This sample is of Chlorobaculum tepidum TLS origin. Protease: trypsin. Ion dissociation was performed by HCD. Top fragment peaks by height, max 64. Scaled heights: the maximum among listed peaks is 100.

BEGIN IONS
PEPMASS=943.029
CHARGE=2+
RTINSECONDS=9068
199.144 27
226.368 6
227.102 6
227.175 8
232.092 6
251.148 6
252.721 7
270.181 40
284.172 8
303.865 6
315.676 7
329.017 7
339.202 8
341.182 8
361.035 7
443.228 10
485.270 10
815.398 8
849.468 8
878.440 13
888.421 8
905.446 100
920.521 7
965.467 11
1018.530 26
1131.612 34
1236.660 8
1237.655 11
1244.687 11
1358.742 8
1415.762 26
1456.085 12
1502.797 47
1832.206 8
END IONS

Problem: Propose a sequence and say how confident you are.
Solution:
1. VVAISGGGILIPENYLNR 99%

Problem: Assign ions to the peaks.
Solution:
y(7)	905.446
y(14)	1502.797
b(3)	270.181
y(9)	1131.612
b(2)	199.144
y(13)	1415.762
y(8)	1018.530
y(10)	1244.687
y(7)-17	888.421
y(12)	1358.742
internal IL	227.175
internal PE	227.102

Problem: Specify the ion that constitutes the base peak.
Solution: Assignment for m/z 905.446: y(7), i.e. the last 7 residues (PENYLNR), charge 1+.

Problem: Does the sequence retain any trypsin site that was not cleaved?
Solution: No missed sites.

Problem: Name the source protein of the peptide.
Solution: Response regulator (CT2059, Q8KAU3), residues 80 to 97.